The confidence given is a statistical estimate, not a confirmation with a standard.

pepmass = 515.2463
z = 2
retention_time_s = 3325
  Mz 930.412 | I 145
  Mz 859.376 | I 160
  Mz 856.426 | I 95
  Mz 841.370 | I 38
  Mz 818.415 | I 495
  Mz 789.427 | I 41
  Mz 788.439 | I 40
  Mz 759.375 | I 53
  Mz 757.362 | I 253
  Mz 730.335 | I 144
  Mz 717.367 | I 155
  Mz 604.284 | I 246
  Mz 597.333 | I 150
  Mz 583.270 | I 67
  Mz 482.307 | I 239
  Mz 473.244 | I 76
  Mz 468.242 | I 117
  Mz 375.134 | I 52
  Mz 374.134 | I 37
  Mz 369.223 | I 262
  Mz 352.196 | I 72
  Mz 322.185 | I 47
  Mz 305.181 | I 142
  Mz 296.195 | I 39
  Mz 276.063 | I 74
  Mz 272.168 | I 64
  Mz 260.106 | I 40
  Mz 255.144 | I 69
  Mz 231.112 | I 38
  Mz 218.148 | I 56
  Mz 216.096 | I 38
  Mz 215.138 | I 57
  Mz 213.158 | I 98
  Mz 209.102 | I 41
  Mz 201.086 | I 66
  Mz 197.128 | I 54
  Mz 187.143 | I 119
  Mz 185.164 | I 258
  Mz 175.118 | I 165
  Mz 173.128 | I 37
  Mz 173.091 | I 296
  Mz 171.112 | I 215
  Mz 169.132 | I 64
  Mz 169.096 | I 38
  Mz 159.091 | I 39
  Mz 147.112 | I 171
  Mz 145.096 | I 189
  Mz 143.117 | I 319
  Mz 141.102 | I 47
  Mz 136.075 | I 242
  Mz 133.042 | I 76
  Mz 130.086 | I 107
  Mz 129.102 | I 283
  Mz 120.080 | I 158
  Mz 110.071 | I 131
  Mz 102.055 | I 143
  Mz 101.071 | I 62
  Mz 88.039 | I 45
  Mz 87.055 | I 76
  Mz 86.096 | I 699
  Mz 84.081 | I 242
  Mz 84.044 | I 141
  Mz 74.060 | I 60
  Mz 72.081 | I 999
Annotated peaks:
- 72.081: immonium V
- 84.044: immonium E-H2O
- 84.081: immonium K-NH3
- 88.039: immonium D
- 102.055: immonium E
- 120.080: immonium F
- 129.102: y1-H2O
- 130.086: y1-NH3
- 136.075: immonium Y
- 143.117: a2
- 147.112: y1
- 171.112: b2
- 218.148: y2
- 305.181: y3
- 468.242: y4
- 583.270: y5
- 730.335: y6
- 841.370: y7-H2O
- 859.376: y7
- 930.412: y8
Best hit: VAEFDYSAK (confident, 99%)
Molecular formula: C47H68N10O16
Cleavages seen: 8 of 8
Measured neutral mass: 1028.478 Da
Likely interfering peptide: TAVC(+57.02)DIPPR (2+, m/z 514.76): b2 173.091, y1 175.118, y2 272.168, y3 369.223, y4 482.307, y5 597.333, y6 757.362, y7 856.426

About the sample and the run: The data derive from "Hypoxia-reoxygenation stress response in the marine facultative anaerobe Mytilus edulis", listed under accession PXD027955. The sample material stems from Mytilus edulis. Sample conditions: material: digestive gland mitochondria; extract: phosphoprotein enrichment; treatment: normoxic control. Proteolysis was carried out with trypsin. The mass spectrometer used for acquisition was Q Exactive.